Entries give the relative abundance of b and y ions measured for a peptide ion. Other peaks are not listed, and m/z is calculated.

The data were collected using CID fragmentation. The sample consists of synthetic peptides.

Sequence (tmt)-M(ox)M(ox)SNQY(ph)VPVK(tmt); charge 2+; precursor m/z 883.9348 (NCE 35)
mz=1391.594 | rel_int=30 | label=b9; mz=1390.664 | rel_int=6 | label=y9; mz=1292.525 | rel_int=3 | label=b8; mz=1243.629 | rel_int=9 | label=y8; mz=1195.473 | rel_int=51 | label=b7; mz=1156.596 | rel_int=8 | label=y7
mz=1096.404 | rel_int=8 | label=b6; mz=1042.554 | rel_int=2 | label=y6; mz=914.495 | rel_int=7 | label=y5; mz=853.375 | rel_int=49 | label=b5; mz=725.316 | rel_int=8 | label=b4; mz=671.465 | rel_int=11 | label=y4
mz=611.273 | rel_int=3 | label=b3; mz=572.397 | rel_int=100 | label=y3; mz=524.241 | rel_int=5 | label=b2; mz=475.344 | rel_int=3 | label=y2; mz=377.206 | rel_int=12 | label=b1; mz=376.276 | rel_int=63 | label=y1

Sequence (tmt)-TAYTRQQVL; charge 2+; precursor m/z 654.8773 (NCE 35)
mz=1078.584 | rel_int=7 | label=b7; mz=978.537 | rel_int=52 | label=y8; mz=950.526 | rel_int=4 | label=b6; mz=907.500 | rel_int=33 | label=y7; mz=822.467 | rel_int=20 | label=b5; mz=744.436 | rel_int=20 | label=y6
mz=666.366 | rel_int=35 | label=b4; mz=643.389 | rel_int=7 | label=y5; mz=589.330 | rel_int=80 | label=b8^2; mz=565.318 | rel_int=54 | label=b3; mz=539.796 | rel_int=100 | label=b7^2; mz=475.766 | rel_int=28 | label=b6^2
mz=411.737 | rel_int=35 | label=b5^2; mz=402.255 | rel_int=28 | label=b2; mz=331.218 | rel_int=24 | label=b1; mz=231.170 | rel_int=4 | label=y2

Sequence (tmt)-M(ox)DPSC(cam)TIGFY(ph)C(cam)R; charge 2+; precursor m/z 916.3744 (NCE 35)
mz=1657.630 | rel_int=3 | label=b11; mz=1497.599 | rel_int=1 | label=b10; mz=1455.543 | rel_int=4 | label=y11; mz=1340.516 | rel_int=100 | label=y10; mz=1254.570 | rel_int=6 | label=b9; mz=1243.464 | rel_int=7 | label=y9
mz=1156.432 | rel_int=2 | label=y8; mz=1107.501 | rel_int=2 | label=b8; mz=1050.480 | rel_int=12 | label=b7; mz=996.401 | rel_int=5 | label=y7; mz=937.396 | rel_int=4 | label=b6; mz=895.353 | rel_int=25 | label=y6
mz=836.348 | rel_int=8 | label=b5; mz=782.269 | rel_int=25 | label=y5; mz=728.275 | rel_int=2 | label=y11^2; mz=725.248 | rel_int=3 | label=y4; mz=676.317 | rel_int=2 | label=b4; mz=670.762 | rel_int=2 | label=y10^2
mz=578.179 | rel_int=6 | label=y3; mz=492.233 | rel_int=44 | label=b2; mz=377.206 | rel_int=2 | label=b1; mz=335.150 | rel_int=1 | label=y2

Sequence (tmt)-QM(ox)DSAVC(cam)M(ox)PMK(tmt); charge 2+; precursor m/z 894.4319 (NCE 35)
mz=1430.635 | rel_int=7 | label=y10; mz=1412.588 | rel_int=5 | label=b10; mz=1283.599 | rel_int=5 | label=y9; mz=1184.495 | rel_int=1 | label=b8; mz=1168.573 | rel_int=100 | label=y8; mz=1081.541 | rel_int=7 | label=y7
mz=1037.459 | rel_int=15 | label=b7; mz=1010.503 | rel_int=10 | label=y6; mz=911.435 | rel_int=20 | label=y5; mz=877.429 | rel_int=33 | label=b6; mz=778.360 | rel_int=15 | label=b5; mz=751.404 | rel_int=13 | label=y4
mz=715.821 | rel_int=5 | label=y10^2; mz=707.323 | rel_int=7 | label=b4; mz=642.303 | rel_int=1 | label=y9^2; mz=620.291 | rel_int=89 | label=b3; mz=604.369 | rel_int=4 | label=y3; mz=507.316 | rel_int=6 | label=y2
mz=505.264 | rel_int=4 | label=b2; mz=376.276 | rel_int=21 | label=y1; mz=358.229 | rel_int=11 | label=b1

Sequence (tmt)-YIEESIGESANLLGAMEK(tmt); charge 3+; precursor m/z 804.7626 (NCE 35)
mz=1648.878 | rel_int=3 | label=y14; mz=1535.779 | rel_int=2 | label=b12; mz=1422.695 | rel_int=2 | label=b11; mz=1308.652 | rel_int=3 | label=b10; mz=1150.583 | rel_int=16 | label=b8; mz=1104.628 | rel_int=11 | label=y8
mz=1021.540 | rel_int=3 | label=b7; mz=1010.527 | rel_int=6 | label=y17^2; mz=990.586 | rel_int=6 | label=y7; mz=964.519 | rel_int=19 | label=b6; mz=889.464 | rel_int=100 | label=y15^2; mz=877.501 | rel_int=26 | label=y6
mz=851.435 | rel_int=8 | label=b5; mz=781.427 | rel_int=11 | label=y13^2; mz=764.417 | rel_int=82 | label=y5; mz=707.396 | rel_int=27 | label=y4; mz=636.359 | rel_int=40 | label=y3; mz=635.360 | rel_int=6 | label=b3
mz=631.852 | rel_int=3 | label=y10^2; mz=588.336 | rel_int=2 | label=y9^2; mz=506.318 | rel_int=18 | label=b2; mz=505.318 | rel_int=48 | label=y2; mz=376.276 | rel_int=39 | label=y1

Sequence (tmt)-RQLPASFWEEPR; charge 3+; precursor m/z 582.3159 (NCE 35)
mz=1118.526 | rel_int=2 | label=y9; mz=1029.604 | rel_int=2 | label=b7; mz=950.437 | rel_int=2 | label=y7; mz=882.536 | rel_int=1 | label=b6; mz=863.405 | rel_int=2 | label=y6; mz=795.504 | rel_int=6 | label=b5
mz=785.914 | rel_int=2 | label=b11^2; mz=737.388 | rel_int=100 | label=b10^2; mz=724.467 | rel_int=14 | label=b4; mz=716.336 | rel_int=7 | label=y5; mz=672.867 | rel_int=39 | label=b9^2; mz=627.414 | rel_int=3 | label=b3
mz=608.345 | rel_int=7 | label=b8^2; mz=559.767 | rel_int=1 | label=y9^2; mz=530.257 | rel_int=4 | label=y4; mz=515.306 | rel_int=7 | label=b7^2; mz=514.330 | rel_int=1 | label=b2; mz=441.772 | rel_int=3 | label=b6^2
mz=401.214 | rel_int=5 | label=y3; mz=398.256 | rel_int=3 | label=b5^2; mz=386.271 | rel_int=1 | label=b1; mz=362.737 | rel_int=2 | label=b4^2; mz=314.211 | rel_int=2 | label=b3^2; mz=272.172 | rel_int=44 | label=y2
mz=257.669 | rel_int=2 | label=b2^2; mz=175.119 | rel_int=3 | label=y1

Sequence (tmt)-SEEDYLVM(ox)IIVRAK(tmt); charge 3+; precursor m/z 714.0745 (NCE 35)
mz=966.462 | rel_int=50 | label=b6; mz=815.566 | rel_int=50 | label=y5; mz=725.954 | rel_int=50 | label=y10^2; mz=690.314 | rel_int=100 | label=b4

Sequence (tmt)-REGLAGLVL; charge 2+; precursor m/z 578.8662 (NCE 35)
mz=1025.630 | rel_int=3 | label=b8; mz=926.562 | rel_int=28 | label=b7; mz=813.478 | rel_int=11 | label=b6; mz=756.457 | rel_int=4 | label=b5; mz=685.419 | rel_int=3 | label=b4; mz=515.314 | rel_int=3 | label=b2
mz=513.319 | rel_int=100 | label=b8^2; mz=472.313 | rel_int=4 | label=y5; mz=463.785 | rel_int=96 | label=b7^2; mz=407.243 | rel_int=24 | label=b6^2; mz=386.271 | rel_int=3 | label=b1; mz=378.732 | rel_int=5 | label=b5^2
mz=344.254 | rel_int=3 | label=y3; mz=343.213 | rel_int=2 | label=b4^2; mz=231.170 | rel_int=6 | label=y2

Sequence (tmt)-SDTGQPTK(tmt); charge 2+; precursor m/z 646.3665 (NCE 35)
mz=975.531 | rel_int=13 | label=y7; mz=916.457 | rel_int=9 | label=b7; mz=860.504 | rel_int=60 | label=y6; mz=815.410 | rel_int=2 | label=b6; mz=759.456 | rel_int=20 | label=y5; mz=718.357 | rel_int=66 | label=b5
mz=702.435 | rel_int=4 | label=y4; mz=590.298 | rel_int=12 | label=b4; mz=574.376 | rel_int=100 | label=y3; mz=533.277 | rel_int=11 | label=b3; mz=477.323 | rel_int=5 | label=y2; mz=432.229 | rel_int=59 | label=b2
mz=376.276 | rel_int=19 | label=y1; mz=317.202 | rel_int=5 | label=b1

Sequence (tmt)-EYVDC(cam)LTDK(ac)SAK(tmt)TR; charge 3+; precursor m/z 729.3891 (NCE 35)
mz=1225.561 | rel_int=25 | label=b8; mz=1177.674 | rel_int=4 | label=y8; mz=1110.534 | rel_int=3 | label=b7; mz=1076.626 | rel_int=4 | label=y7; mz=1009.486 | rel_int=6 | label=b6; mz=1006.524 | rel_int=16 | label=b13^2
mz=961.599 | rel_int=7 | label=y6; mz=956.000 | rel_int=7 | label=b12^2; mz=914.477 | rel_int=22 | label=y13^2; mz=896.402 | rel_int=8 | label=b5; mz=832.946 | rel_int=5 | label=y12^2; mz=791.494 | rel_int=6 | label=y5
mz=783.411 | rel_int=9 | label=y11^2; mz=736.371 | rel_int=29 | label=b4; mz=704.462 | rel_int=9 | label=y4; mz=645.883 | rel_int=4 | label=y9^2; mz=633.424 | rel_int=3 | label=y3; mz=621.345 | rel_int=10 | label=b3
mz=589.341 | rel_int=6 | label=y8^2; mz=538.817 | rel_int=3 | label=y7^2; mz=522.276 | rel_int=9 | label=b2; mz=481.303 | rel_int=100 | label=y6^2; mz=396.250 | rel_int=2 | label=y5^2; mz=359.213 | rel_int=8 | label=b1
mz=352.734 | rel_int=1 | label=y4^2; mz=276.167 | rel_int=1 | label=y2

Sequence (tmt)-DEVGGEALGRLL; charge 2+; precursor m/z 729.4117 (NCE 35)
mz=1113.626 | rel_int=8 | label=y11; mz=1057.536 | rel_int=4 | label=b9; mz=1000.515 | rel_int=8 | label=b8; mz=984.584 | rel_int=15 | label=y10; mz=887.431 | rel_int=32 | label=b7; mz=885.515 | rel_int=18 | label=y9
mz=828.494 | rel_int=5 | label=y8; mz=816.394 | rel_int=32 | label=b6; mz=771.472 | rel_int=2 | label=y7; mz=687.351 | rel_int=7 | label=b5; mz=642.430 | rel_int=36 | label=y6; mz=630.330 | rel_int=10 | label=b4
mz=607.322 | rel_int=100 | label=b10^2; mz=573.308 | rel_int=23 | label=b3; mz=571.393 | rel_int=5 | label=y5; mz=557.317 | rel_int=1 | label=y11^2; mz=474.240 | rel_int=37 | label=b2; mz=458.309 | rel_int=6 | label=y4
mz=401.287 | rel_int=2 | label=y3; mz=345.197 | rel_int=29 | label=b1; mz=245.186 | rel_int=1 | label=y2

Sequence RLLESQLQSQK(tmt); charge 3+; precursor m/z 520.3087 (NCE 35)
mz=968.552 | rel_int=8 | label=b8; mz=840.494 | rel_int=15 | label=b7; mz=727.410 | rel_int=23 | label=b6; mz=719.425 | rel_int=7 | label=y4; mz=701.909 | rel_int=13 | label=y10^2; mz=645.367 | rel_int=4 | label=y9^2
mz=599.351 | rel_int=3 | label=b5; mz=592.325 | rel_int=33 | label=b10^2; mz=591.366 | rel_int=37 | label=y3; mz=588.825 | rel_int=3 | label=y8^2; mz=528.296 | rel_int=7 | label=b9^2; mz=512.319 | rel_int=12 | label=b4
mz=504.334 | rel_int=100 | label=y2; mz=484.780 | rel_int=28 | label=b8^2; mz=480.787 | rel_int=5 | label=y6^2; mz=420.751 | rel_int=22 | label=b7^2; mz=416.758 | rel_int=7 | label=y5^2; mz=383.277 | rel_int=3 | label=b3
mz=376.276 | rel_int=42 | label=y1; mz=364.208 | rel_int=3 | label=b6^2; mz=360.216 | rel_int=9 | label=y4^2; mz=296.187 | rel_int=9 | label=y3^2; mz=252.671 | rel_int=2 | label=y2^2